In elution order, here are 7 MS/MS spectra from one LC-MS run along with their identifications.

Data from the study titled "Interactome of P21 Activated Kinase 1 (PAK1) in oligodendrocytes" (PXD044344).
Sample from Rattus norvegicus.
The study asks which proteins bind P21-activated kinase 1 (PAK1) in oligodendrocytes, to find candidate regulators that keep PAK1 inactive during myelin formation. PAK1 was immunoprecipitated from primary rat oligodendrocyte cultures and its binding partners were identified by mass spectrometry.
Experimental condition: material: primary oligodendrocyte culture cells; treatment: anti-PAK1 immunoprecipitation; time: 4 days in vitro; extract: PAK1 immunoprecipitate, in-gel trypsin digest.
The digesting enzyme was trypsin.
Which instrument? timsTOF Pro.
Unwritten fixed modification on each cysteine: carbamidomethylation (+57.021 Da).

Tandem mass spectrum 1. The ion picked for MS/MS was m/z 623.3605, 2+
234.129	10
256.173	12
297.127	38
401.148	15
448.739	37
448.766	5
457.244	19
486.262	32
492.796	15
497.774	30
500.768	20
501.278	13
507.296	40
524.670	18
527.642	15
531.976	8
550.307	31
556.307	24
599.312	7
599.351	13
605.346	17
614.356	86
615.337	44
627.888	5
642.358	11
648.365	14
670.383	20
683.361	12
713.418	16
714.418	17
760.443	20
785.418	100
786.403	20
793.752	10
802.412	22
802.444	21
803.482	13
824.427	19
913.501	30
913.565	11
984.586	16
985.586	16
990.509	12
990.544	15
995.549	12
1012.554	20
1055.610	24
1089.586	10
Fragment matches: 785.418 [b7], 614.356 [parent-H2O 2+], 448.739 [b8-NH3 2+], 486.262 [b4], 550.307 [b10 2+], 497.774 [b9-H2O 2+], 913.501 [b8], 670.383 [b6], 1012.554 [b9], 760.443 [y7], 990.544 [y9], 599.351 [b5], 995.549 [b9-NH3], 256.173 [b2]
Peptide: VRTELADKVSK
Estimated probability: 99%
From protein: Myosin-9 (Myh9, Q62812)

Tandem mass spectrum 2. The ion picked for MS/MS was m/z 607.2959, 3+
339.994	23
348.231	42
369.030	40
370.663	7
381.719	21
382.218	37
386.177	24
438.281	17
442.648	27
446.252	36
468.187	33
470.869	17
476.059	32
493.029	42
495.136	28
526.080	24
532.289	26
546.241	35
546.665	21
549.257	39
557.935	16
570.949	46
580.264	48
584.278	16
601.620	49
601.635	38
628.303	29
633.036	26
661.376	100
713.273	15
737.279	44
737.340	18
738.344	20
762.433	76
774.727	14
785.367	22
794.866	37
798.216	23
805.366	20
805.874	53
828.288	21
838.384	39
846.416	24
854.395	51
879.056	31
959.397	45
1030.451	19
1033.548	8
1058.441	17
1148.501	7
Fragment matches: 661.376 [y6], 762.433 [y7], 601.620 [parent-NH3 3+], 580.264 [b10 2+], 959.397 [b8], 532.289 [y10 2+], 785.367 [b14-NH3 2+], 381.719 [y7 2+], 805.366 [y14 2+], 737.340 [b13 2+], 1058.441 [b9]
Peptide: LPCRDDDSVTAKDLSK
Estimated probability: 90%
From protein: ARF GTPase-activating protein GIT2 (Git2, Q66H91)

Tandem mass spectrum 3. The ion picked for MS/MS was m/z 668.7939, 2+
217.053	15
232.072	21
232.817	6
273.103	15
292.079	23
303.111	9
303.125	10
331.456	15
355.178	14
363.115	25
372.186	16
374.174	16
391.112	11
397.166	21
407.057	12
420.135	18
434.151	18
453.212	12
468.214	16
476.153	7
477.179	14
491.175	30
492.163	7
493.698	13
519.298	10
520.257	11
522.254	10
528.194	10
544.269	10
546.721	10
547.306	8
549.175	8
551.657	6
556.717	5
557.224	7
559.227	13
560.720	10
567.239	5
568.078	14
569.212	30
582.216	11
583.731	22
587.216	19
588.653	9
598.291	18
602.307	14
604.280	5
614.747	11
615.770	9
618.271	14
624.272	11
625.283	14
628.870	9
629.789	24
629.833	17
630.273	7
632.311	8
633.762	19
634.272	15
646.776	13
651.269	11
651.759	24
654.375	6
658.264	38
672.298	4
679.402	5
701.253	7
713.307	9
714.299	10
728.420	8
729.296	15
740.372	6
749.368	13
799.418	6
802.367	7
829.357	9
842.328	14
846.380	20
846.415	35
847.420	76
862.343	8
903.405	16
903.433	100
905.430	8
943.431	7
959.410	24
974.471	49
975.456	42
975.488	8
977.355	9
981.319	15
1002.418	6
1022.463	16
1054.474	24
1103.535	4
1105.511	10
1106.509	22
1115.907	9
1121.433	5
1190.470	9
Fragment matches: 903.433 [y9], 974.471 [y10], 846.415 [y8], 491.175 [b5], 363.115 [b3], 232.072 [b2], 420.135 [int(CMAG)], 434.151 [b4], 749.368 [y7], 624.272 [y12-H2O 2+], 1105.511 [y11], 1190.470 [b12], 547.306 [y5]
Peptide: ACMAGPSDTEAVK
Estimated probability: 99%
From protein: Kinectin 1 (Ktn1, A0A8I6A4W2)

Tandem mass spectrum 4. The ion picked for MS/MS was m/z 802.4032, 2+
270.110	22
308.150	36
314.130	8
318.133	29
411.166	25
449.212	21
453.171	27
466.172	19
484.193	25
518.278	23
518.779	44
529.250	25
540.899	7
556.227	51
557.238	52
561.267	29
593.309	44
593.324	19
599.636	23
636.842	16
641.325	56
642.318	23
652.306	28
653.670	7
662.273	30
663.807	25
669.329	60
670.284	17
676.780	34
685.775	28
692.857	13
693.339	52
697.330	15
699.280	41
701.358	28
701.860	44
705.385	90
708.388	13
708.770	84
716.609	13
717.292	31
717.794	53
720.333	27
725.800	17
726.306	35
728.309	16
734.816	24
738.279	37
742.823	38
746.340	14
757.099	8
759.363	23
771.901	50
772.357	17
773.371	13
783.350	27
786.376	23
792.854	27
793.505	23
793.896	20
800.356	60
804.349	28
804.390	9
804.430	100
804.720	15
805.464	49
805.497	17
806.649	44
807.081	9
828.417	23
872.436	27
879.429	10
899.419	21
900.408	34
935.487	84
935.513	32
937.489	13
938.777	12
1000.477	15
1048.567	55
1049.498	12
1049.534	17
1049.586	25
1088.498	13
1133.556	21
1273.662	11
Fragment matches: 705.385 [y6], 935.487 [y8], 669.329 [b6], 800.356 [b7], 641.325 [a6], 1048.567 [y9], 556.227 [b5], 701.860 [y12 2+ isotope], 701.358 [y12 2+], 899.419 [b8], 793.896 [parent-NH3 2+], 593.324 [y10 2+], 772.357 [a7], 636.842 [y11 2+], 1000.477 [b9], 692.857 [y12-NH3 2+], 314.130 [b3-H2O]
Peptide: TTESHLMVTSQTLR
Estimated probability: 99%
From protein: DCC-interacting protein 13-beta (Appl2, B4F779)

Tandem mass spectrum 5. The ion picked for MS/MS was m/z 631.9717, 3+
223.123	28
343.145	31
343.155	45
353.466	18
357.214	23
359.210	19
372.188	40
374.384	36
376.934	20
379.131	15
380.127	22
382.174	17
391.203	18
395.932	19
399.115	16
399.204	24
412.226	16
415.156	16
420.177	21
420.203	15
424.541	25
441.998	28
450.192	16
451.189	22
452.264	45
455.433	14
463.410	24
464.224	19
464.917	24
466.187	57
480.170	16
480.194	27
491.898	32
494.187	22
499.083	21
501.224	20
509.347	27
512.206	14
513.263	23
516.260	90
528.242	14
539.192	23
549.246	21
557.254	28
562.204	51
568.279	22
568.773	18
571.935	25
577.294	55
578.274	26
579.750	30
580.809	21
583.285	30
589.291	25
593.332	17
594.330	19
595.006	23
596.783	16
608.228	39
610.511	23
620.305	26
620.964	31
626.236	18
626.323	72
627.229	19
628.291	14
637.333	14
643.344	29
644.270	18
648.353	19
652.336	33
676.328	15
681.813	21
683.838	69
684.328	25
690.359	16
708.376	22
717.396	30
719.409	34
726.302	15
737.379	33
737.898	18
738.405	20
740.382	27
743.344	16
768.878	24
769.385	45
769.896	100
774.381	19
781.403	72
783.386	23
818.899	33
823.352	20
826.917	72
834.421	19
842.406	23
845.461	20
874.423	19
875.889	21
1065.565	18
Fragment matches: 516.260 [y4], 626.323 [y11 2+], 781.403 [y7], 683.838 [y12 2+], 452.264 [y4-CH4SO], 557.254 [b10 2+], 740.382 [y13 2+], 568.279 [y10-NH3 2+], 594.330 [y11-CH4SO 2+], 874.423 [y16-NH3 2+], 626.236 [b6-NH3], 391.203 [y7 2+], 596.783 [b11-H2O 2+], 415.156 [b4], 528.242 [b5]
Peptide: [+42.0106]-SNNGLDVQDKPPAPPM[+15.9949]R
Estimated probability: 90%

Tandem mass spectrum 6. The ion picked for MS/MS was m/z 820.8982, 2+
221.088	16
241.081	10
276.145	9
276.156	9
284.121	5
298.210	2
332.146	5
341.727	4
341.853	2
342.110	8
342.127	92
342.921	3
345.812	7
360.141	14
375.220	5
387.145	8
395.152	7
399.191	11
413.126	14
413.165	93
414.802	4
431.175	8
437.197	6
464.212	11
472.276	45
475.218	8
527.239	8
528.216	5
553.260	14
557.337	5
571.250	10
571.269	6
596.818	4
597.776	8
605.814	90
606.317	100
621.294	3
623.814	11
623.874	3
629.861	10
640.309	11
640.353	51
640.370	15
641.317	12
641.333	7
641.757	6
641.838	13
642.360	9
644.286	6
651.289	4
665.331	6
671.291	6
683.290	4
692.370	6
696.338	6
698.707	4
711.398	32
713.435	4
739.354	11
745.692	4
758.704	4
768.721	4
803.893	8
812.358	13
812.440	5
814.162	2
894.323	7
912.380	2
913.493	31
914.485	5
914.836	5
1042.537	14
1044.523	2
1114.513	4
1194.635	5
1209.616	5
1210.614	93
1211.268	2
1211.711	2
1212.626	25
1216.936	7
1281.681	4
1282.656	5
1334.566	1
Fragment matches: 606.317 [y12 2+ isotope], 1210.614 [y12], 413.165 [b4-H2O], 342.127 [b3-H2O], 605.814 [y12 2+], 472.276 [y4], 711.398 [y7], 913.493 [y9], 640.370 [y6], 360.141 [b3], 1042.537 [y10], 241.081 [b2-H2O], 276.156 [y2], 431.175 [b4], 641.333 [y13 2+], 571.269 [int(PAETTA)], 375.220 [y3], 812.440 [y8], 332.146 [a3], 596.818 [y12-H2O 2+], 1281.681 [y13], 912.380 [b9-H2O]
Peptide: [+42.0106]-SETAPAETTAPAPVEK
Estimated probability: 99%
From protein: Histone H1.5 (H1-5, D3ZBN0)

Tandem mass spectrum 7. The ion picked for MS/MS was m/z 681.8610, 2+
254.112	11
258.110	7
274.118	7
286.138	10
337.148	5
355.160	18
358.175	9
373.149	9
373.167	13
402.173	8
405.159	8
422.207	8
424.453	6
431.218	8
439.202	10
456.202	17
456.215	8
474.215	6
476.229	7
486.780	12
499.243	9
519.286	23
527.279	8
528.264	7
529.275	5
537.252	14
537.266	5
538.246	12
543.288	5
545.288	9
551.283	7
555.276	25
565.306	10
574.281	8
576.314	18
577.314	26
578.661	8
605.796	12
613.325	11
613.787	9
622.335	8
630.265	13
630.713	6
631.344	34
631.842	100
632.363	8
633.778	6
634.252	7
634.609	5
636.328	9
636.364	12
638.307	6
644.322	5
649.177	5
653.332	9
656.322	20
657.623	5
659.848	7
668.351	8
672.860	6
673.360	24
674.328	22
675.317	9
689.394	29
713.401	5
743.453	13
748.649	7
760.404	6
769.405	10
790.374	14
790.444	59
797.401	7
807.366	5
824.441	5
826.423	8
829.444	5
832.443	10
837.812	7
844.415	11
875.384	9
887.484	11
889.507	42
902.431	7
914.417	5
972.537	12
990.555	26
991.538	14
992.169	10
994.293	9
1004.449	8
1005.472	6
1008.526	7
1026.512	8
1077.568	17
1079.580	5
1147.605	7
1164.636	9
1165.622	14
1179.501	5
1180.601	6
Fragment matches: 889.507 [y7], 990.555 [y8], 673.360 [parent-NH3 2+], 355.160 [b4-H2O], 1077.568 [y9], 373.167 [b4], 972.537 [y8-H2O], 486.780 [y8-H2O 2+], 286.138 [b3], 456.215 [b5-H2O], 672.860 [parent-H2O 2+], 474.215 [b5]
Peptide: LDGSTKSEERLK
Estimated probability: 85%
Lower-ranked matches: something unlisted (prob. 15%)